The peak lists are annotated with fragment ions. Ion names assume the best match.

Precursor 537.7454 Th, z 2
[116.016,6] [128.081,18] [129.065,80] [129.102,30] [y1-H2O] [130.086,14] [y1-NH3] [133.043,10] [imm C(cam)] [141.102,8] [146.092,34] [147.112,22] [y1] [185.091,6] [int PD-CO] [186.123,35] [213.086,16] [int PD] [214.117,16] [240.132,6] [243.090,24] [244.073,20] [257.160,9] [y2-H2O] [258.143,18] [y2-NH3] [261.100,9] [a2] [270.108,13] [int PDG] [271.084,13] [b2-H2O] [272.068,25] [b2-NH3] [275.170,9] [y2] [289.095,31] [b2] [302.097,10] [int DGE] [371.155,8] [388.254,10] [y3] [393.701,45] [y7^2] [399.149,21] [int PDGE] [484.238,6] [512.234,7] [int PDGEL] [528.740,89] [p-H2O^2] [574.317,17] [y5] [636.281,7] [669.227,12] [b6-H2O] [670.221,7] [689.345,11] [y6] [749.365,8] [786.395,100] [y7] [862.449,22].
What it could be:
1. QC[Carbamidomethyl]PDGELQK, 99%
Precursor error: -4.6 ppm
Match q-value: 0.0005
From protein: RuvB-like 2 (RUVBL2, Q9Y230)
Position in protein: 226-234
Precursor neutral mass: 1073.476 Da
Termini: one end was not made by the enzyme

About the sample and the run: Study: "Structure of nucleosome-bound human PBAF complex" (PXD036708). The sample was obtained from Homo sapiens. Structural study of the recombinant 13-subunit human PBAF chromatin remodeling complex bound to an in vitro acetylated nucleosome in the ADP-BeF3 state. Cross-linking mass spectrometry of the PBAF-nucleosome complex supported cryo-EM model building; the three runs are repeat injections of one cross-linked sample. Protease for the digest: trypsin. Fragmentation: HCD; instrument: Q Exactive.